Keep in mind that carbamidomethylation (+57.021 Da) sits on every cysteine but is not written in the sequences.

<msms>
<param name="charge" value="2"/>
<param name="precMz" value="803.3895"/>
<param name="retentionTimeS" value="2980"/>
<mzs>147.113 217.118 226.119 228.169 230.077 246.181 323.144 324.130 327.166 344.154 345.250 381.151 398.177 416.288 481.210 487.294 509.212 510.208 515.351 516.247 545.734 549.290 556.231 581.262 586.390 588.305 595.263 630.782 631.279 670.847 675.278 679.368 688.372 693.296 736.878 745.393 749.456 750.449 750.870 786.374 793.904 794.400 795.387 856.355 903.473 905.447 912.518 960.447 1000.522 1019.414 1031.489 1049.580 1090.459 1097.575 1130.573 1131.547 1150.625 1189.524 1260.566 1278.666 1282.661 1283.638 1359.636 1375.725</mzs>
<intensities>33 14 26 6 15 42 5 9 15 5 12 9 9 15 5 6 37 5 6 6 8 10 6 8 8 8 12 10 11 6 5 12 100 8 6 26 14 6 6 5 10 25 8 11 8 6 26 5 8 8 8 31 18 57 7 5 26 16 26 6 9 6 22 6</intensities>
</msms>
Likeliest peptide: DAHGQPPGPFDAQIR
Assignment confidence: strong
Competing matches: none
Error: -3.2 ppm | Cleavages seen: 6 of 14 | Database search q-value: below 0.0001 | Protein match: Undifferentiated embryonic cell transcription factor 1 (UTF1, F1MEP4) | Taxon: Bos taurus | Neutral mass: 1604.764 Da
Peaks accounted for: y4 487.294, y8 903.473, y9 1000.522, y10 1097.575, y10 2+ 549.290, y12 1282.661, b3 324.130, b4 381.151, b5 509.212, y14-H2O 2+ 736.878, p-H2O 2+ 794.400, HGQ internal 323.144
Looks chimeric with: DNPQTHYYAVAVVK (2+), giving y1 147.113, b2 230.077, y2 246.181, y3 345.250, y4 416.288, y6 586.390, b6 693.296, y7 749.456, b7 856.355, y8 912.518, y9 1049.580, b9 1090.459, y10 1150.625, b10 1189.524, b11 1260.566, b12 1359.636

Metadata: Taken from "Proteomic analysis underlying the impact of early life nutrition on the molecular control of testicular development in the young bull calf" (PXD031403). The sample originates from Bos taurus. The sample: material: testes parenchyma. The digestion used trypsin. Spectra from Q Exactive, fragmentation method HCD.